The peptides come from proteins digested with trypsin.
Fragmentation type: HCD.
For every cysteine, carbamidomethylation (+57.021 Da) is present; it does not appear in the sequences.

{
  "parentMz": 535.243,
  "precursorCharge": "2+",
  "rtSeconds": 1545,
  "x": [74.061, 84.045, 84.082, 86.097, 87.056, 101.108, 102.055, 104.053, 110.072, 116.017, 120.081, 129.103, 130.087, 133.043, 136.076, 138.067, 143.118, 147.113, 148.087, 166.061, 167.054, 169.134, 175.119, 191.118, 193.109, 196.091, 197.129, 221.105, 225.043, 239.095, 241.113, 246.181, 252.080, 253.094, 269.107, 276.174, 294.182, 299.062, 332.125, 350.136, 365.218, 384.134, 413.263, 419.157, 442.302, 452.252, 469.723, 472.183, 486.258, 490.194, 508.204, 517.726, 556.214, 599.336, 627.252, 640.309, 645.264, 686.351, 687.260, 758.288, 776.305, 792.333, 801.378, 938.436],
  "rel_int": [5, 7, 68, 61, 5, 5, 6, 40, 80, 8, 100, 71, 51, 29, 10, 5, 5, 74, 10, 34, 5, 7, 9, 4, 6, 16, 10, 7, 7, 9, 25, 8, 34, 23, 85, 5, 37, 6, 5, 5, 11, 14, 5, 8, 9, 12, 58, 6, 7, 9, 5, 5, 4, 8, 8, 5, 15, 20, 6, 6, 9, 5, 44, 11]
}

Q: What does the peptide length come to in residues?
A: 9 residues.

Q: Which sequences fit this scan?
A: {"MHDSFSAFK": 0.99}

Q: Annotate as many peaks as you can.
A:
imm F: 120.081
b2+: 269.107
imm H: 110.072
y1+: 147.113
y1-H2O+: 129.103
imm K-NH3: 84.082
y8++: 469.723
y1-NH3+: 130.087
y7+: 801.378
imm M: 104.053
y2+: 294.182
a2+: 241.113
HD internal: 253.094
y6+: 686.351
b3+: 384.134
y4+: 452.252
y3+: 365.218
y8+: 938.436
b7+: 776.305
b6-H2O+: 687.260
b7-H2O+: 758.288
imm K: 101.108
DSF internal: 350.136
DSF-H2O internal: 332.125

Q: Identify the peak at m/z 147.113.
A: The signal at m/z 147.113 is annotated y1+: the last residue (K), charge 1+.

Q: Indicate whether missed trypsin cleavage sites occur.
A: No missed cleavages.

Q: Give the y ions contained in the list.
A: y1, y2, y3, y4, y6, y7 and y8.

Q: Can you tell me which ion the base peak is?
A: The ion imm F accounts for m/z 120.081: the immonium ion of phenylalanine.